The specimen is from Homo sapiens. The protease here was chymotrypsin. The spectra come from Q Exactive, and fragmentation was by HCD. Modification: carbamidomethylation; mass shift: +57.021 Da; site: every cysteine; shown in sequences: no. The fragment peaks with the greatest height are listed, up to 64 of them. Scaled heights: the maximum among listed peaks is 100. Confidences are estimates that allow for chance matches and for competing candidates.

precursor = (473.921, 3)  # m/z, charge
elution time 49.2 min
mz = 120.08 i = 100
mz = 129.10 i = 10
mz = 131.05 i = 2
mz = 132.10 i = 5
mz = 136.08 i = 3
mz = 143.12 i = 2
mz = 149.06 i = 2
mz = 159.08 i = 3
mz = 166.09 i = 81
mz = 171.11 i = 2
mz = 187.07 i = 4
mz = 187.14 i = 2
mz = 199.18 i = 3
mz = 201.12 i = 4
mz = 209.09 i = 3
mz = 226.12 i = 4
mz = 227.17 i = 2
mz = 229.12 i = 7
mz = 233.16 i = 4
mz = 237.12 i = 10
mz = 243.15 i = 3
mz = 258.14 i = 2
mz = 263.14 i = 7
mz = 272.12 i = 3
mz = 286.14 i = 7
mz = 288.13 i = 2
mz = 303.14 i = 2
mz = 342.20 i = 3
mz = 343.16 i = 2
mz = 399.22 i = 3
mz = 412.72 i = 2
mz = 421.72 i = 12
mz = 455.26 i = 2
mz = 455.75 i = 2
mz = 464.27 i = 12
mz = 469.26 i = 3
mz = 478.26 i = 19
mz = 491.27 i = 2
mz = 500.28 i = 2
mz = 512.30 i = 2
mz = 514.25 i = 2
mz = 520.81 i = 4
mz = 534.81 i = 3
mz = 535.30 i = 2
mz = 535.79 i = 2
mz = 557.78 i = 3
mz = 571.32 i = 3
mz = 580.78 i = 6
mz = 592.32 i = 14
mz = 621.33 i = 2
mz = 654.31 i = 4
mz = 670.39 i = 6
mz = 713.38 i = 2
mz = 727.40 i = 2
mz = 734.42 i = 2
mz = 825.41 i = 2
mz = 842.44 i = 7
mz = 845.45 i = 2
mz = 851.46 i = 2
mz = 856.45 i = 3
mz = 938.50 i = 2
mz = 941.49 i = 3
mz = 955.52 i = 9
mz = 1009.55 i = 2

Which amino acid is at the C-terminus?
Phenylalanine (F)

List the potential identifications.
#1 NKKEAVGDLLDAF (0.99)

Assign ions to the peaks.
y1	166.09
y2	237.12
b2	243.15
b4	500.28
b5	571.32
b6	670.39
b7	727.40
b8	842.44
b8++	421.72
b9	955.52
b9++	478.26
b10++	534.81
b11++	592.32
b2-NH3	226.12
b8-NH3	825.41
b8-H2O++	412.72
b9-NH3	938.50
b9-H2O++	469.26
internal AV-CO	143.12
internal DA-CO	159.08
internal AV	171.11
internal DA	187.07
internal LL-CO	199.18
internal DL-CO	201.12
internal LL	227.17
internal DL	229.12
internal KE	258.14
internal VGD	272.12
internal GDL	286.14
internal DLL	342.20
internal AVGD	343.16
internal GDLL	399.22
imm(F)	120.08

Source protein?
Eukaryotic translation initiation factor 4 gamma 1 (EIF4G1, Q04637), residues 522 to 534.